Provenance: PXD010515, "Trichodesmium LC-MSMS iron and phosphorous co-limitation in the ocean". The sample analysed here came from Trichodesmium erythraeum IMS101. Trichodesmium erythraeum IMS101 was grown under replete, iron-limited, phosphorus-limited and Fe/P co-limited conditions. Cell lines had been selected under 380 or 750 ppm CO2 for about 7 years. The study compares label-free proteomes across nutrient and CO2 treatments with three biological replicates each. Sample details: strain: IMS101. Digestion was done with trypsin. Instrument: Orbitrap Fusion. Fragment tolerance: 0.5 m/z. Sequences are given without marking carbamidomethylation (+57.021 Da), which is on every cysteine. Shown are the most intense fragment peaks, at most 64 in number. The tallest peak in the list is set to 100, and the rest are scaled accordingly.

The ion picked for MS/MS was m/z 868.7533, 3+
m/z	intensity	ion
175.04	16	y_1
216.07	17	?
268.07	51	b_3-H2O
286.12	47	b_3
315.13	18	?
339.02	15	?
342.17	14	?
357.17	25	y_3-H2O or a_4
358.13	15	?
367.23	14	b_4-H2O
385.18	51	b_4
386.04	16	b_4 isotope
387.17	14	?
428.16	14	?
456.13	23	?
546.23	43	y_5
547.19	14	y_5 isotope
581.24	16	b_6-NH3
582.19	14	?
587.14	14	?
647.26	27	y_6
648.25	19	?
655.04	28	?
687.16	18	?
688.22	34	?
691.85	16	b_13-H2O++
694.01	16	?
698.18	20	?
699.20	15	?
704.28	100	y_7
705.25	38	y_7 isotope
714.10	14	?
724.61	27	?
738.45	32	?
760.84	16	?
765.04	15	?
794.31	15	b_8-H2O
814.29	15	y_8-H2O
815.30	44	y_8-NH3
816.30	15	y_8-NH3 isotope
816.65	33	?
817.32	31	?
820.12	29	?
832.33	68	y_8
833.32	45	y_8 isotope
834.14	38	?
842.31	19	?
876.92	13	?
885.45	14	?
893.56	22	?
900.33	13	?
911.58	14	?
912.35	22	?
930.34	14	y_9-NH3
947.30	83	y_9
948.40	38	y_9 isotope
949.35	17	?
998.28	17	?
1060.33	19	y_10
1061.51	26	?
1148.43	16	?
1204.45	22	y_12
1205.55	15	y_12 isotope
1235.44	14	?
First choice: ATIVVNTLDDENDGSLDQGTGNSLR
Confidence in the match: 90%
Mods: none | Intensity explained: 54% | Bond coverage: 10 of 24 | Protein: Periplasmic protein TonB links inner and outer membranes-like (Tery_2593, Q111N4) | Order taken from the database: A1-I3, V5-D13, G14-S15, G21-L24